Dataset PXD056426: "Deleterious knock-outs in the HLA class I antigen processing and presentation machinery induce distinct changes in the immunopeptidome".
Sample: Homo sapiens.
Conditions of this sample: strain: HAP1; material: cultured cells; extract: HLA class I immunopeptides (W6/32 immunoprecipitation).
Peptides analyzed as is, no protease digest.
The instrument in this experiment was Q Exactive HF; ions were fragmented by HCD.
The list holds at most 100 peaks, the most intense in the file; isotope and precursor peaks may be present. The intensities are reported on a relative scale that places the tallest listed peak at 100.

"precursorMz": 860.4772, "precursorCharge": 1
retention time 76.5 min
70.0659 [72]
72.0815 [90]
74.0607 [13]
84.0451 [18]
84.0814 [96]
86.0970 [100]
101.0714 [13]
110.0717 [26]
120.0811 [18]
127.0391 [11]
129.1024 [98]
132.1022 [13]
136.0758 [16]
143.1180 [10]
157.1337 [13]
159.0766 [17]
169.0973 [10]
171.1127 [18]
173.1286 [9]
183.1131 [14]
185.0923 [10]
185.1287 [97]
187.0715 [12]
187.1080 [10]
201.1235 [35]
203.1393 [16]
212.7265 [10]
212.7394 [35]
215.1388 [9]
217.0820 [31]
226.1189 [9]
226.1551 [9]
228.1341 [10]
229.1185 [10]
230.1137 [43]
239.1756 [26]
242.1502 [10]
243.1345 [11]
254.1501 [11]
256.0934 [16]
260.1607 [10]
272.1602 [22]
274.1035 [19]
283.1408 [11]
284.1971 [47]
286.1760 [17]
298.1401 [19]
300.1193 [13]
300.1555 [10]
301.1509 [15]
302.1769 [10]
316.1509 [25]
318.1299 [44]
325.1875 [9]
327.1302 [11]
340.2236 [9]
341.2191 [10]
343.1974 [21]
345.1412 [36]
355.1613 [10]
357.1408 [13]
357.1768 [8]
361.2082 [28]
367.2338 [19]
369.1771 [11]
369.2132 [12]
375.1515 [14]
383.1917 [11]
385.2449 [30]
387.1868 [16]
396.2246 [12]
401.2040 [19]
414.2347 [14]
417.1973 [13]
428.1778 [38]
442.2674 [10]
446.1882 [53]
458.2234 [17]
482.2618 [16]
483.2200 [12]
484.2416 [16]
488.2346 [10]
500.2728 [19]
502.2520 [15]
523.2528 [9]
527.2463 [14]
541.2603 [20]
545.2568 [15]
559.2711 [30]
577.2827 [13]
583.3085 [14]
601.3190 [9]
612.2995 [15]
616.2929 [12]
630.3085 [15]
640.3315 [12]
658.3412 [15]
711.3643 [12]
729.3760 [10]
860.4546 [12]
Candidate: LAVTDTGAL (confidence 0.99)
Molecular formula: C37H65N9O14 | Monoisotopic mass: 859.4651 Da | Mass error: +5.6 ppm | Share of listed intensity explained: 46% | Bonds covered: 7 of 8 | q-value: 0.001 | Protein match: tRNA (34-2'-O)-methyltransferase regulator WDR6 (WDR6, Q9NNW5) | Position in protein: 363-371 | Species: Homo sapiens
Annotated peaks:
86.0970  imm. L/I
185.1287  b(2)
72.0815  imm. V
284.1971  b(3)
318.1299  internal-TDT
230.1137  internal-TGA
345.1412  internal-DTGA
559.2711  y(6)-18
385.2449  b(4)
361.2082  y(4)
316.1509  internal-VTD
272.1602  internal-AVT
343.1974  y(4)-18
274.1035  internal-DTG
298.1401  internal-VTD-18
500.2728  b(5)
367.2338  b(4)-18
458.2234  y(5)-18
482.2618  b(5)-18
256.0934  internal-DTG-18
203.1393  y(2)
387.1868  internal-AVTD
658.3412  b(7)
375.1515  internal-TDTG
583.3085  b(6)-18
157.1337  a(2)
300.1193  internal-TDT-18
417.1973  internal-VTDT
74.0607  imm. T
132.1022  y(1)
577.2827  y(6)
711.3643  b(8)-18
640.3315  b(7)-18
254.1501  internal-AVT-18
729.3760  b(8)
260.1607  y(3)
242.1502  y(3)-18
601.3190  b(6)